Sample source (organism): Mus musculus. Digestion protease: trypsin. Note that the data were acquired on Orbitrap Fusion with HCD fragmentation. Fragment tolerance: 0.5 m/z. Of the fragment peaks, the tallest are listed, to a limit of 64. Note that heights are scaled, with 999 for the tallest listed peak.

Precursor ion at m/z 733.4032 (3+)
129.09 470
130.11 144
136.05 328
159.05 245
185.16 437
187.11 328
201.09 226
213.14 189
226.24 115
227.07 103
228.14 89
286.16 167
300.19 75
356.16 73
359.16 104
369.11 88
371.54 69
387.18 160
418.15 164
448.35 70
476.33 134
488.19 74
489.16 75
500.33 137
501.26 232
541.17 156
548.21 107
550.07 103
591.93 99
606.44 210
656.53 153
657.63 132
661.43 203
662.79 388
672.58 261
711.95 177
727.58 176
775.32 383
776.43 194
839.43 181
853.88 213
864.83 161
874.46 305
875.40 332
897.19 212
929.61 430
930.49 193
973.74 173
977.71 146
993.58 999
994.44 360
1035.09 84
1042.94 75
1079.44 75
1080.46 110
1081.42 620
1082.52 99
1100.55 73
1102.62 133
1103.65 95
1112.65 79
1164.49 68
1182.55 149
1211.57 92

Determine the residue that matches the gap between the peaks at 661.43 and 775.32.
The separation is 113.89, consistent with asparagine (N) at residue mass 114.04.

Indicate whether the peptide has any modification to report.
No.

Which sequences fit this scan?
VIKEEERVDILVNNAAVMR (0.99)

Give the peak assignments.
a2 = 185.16, b2 = 213.14, b5(2+) = 300.19, y3-H2O = 387.18, y4 = 476.33, b9(2+) = 550.07, b10(2+) = 606.44, y6 = 661.43, b11(2+) or y17(3+) = 662.79, y7 = 775.32, y7 isotope = 776.43, y15(2+) = 864.83, y8 = 874.46, y16(2+) = 929.61, y17(2+) = 993.58, y10 = 1100.55, b10 = 1211.57

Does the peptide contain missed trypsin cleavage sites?
2, C-terminal to K3 and R7.

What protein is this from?
Retinol dehydrogenase 13 (Rdh13, Q8CEE7), residues 111 to 129.

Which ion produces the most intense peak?
The ion observed at m/z 993.58 is y17(2+). It represents the last 17 residues (KEEERVDILVNNAAVMR), charge 2+.

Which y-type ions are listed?
y4, y6, y7, y8, y10, y15, y16 and y17.